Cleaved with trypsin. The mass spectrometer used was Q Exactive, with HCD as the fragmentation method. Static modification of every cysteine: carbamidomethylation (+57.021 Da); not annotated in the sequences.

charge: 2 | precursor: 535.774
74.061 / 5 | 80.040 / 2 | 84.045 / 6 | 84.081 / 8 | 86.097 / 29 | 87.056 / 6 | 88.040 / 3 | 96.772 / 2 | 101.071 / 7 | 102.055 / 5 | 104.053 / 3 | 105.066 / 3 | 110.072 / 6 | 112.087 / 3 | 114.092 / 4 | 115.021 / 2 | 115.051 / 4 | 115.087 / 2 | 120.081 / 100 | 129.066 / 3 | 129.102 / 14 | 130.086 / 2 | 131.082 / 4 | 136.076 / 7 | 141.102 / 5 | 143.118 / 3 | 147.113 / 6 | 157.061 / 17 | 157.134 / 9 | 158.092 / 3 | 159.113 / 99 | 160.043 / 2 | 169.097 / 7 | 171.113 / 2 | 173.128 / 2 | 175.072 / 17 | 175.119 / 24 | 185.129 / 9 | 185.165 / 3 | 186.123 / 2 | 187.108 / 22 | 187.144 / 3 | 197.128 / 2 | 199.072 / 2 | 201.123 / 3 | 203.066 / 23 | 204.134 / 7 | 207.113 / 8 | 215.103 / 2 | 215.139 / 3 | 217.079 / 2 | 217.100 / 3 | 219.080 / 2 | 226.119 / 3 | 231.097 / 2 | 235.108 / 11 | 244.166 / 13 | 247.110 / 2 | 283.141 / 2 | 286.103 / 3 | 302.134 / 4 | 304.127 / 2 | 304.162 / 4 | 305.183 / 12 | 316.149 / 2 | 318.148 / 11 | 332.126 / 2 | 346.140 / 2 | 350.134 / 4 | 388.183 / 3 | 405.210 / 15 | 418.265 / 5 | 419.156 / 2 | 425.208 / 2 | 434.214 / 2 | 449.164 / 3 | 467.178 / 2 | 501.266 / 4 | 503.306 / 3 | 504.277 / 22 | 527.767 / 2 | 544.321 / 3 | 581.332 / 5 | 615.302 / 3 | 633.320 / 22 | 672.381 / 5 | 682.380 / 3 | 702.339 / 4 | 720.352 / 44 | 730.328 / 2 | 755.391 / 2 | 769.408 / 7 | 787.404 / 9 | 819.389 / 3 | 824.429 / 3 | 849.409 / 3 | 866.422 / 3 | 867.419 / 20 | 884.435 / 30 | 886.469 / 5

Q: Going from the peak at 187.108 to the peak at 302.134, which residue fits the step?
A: The residue matching the gap of 115.026 is aspartate (D), residue mass 115.027.

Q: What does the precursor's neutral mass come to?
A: 1069.533 Da, obtained as 2 × (m/z − 1.00728).

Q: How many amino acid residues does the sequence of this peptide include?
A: Residues: 10.

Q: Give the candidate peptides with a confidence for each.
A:
1. SVDSTYLTGK [confident, 99%]

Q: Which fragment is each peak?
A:
* 159.113 = a2
* 884.435 = y8
* 86.097 = immonium L/I
* 187.108 = b2
* 867.419 = b8
* 129.102 = y1-H2O
* 305.183 = y3
* 84.081 = immonium K-NH3
* 204.134 = y2
* 769.408 = y7
* 169.097 = b2-H2O
* 136.076 = immonium Y
* 147.113 = y1
* 418.265 = y4
* 74.061 = immonium T
* 581.332 = y5
* 302.134 = b3
* 682.380 = y6
* 866.422 = y8-H2O
* 88.040 = immonium D
* 849.409 = b8-H2O
* 186.123 = y2-H2O
* 130.086 = y1-NH3
* 467.178 = internal-DSTY
* 434.214 = y8-NH3++

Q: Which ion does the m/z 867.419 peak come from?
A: The peak at m/z 867.419 is the ion b8, which here means the first 8 residues (SVDSTYLT), charge 1+.

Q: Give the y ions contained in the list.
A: y1, y2, y3, y4, y5, y6, y7 and y8.

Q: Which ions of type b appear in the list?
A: b2, b3 and b8.

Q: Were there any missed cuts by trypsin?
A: It has none.